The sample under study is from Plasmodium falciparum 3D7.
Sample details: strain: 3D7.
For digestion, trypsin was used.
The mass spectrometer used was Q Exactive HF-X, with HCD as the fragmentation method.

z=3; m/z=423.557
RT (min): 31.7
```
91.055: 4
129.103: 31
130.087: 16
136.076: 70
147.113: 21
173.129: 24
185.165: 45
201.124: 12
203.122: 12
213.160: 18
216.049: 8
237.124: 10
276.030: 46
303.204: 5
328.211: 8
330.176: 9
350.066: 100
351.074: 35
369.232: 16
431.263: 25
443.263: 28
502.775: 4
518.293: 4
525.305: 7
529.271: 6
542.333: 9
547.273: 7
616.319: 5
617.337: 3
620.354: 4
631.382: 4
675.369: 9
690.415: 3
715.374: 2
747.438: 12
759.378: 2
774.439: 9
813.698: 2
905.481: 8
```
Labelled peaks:
147.113 → y1+ +K
303.204 → y3+ +GV
547.273 → y5+ +ED
675.369 → y6+ +K
774.439 → y7+ +V
905.481 → y8+ +M
502.775 → y9++ +V
129.103 → y1-H2O+
130.087 → y1-NH3+
237.124 → a2+
136.076 → imm Y
Top candidate: YTVMVKEDGVK (0.99)
PTMs: none; Molecular formula: C56H93N13O18S; Calculated monoisotopic mass: 1267.6482 Da; Matched intensity: 30%; Bond coverage: 7 of 10; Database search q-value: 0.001; Protein: Proliferation-associated protein 2g4, putative (PF3D7_1428300, Q8ILI2); Position in protein: 316-326; Residues the ladder does not order: Y1-T2, E7-D8, G9-V10